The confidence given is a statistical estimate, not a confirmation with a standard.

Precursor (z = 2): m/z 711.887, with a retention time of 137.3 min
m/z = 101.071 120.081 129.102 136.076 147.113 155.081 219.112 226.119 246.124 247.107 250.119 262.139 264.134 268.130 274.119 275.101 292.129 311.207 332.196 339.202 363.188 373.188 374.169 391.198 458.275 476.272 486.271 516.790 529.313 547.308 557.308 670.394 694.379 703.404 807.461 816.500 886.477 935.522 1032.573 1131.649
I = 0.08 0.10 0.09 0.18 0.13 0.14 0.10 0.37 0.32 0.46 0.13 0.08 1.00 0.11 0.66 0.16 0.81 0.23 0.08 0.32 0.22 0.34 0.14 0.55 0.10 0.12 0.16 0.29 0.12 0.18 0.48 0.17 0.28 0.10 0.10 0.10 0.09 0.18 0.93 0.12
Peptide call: QYVPGAIFAITDK
Estimated probability: 0.99
Elemental formula: C67H103N15O19; Matched intensity: 81%; Bond coverage: 10 of 12; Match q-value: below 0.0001; Protein: VWFA domain-containing protein (CELE_T19D12.4, O76836); Residues: 284-296; Neutral mass: 1421.759 Da
Ion assignments: 147.113 is y1, 262.139 is y2, 363.188 is y3, 476.272 is y4, 547.308 is y5, 694.379 is y6, 807.461 is y7, 935.522 is y9, 1032.573 is y10, 516.790 is y10++, 1131.649 is y11, 292.129 is b2, 391.198 is b3, 129.102 is y1-H2O, 274.119 is b2-H2O, 275.101 is b2-NH3, 373.188 is b3-H2O, 374.169 is b3-NH3, 101.071 is a1, 264.134 is a2, 155.081 is PG internal, 219.112 is FA internal, 226.119 is PGA internal, 332.196 is AIF internal, 339.202 is PGAI internal, 486.271 is PGAIF internal, 557.308 is PGAIFA internal, 120.081 is imm(F), 136.076 is imm(Y)

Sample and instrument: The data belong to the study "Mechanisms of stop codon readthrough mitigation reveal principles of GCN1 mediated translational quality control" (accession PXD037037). Species in the dataset: Caenorhabditis elegans and Homo sapiens. Protease: trypsin. Instrument: Q Exactive HF (fragmentation by HCD).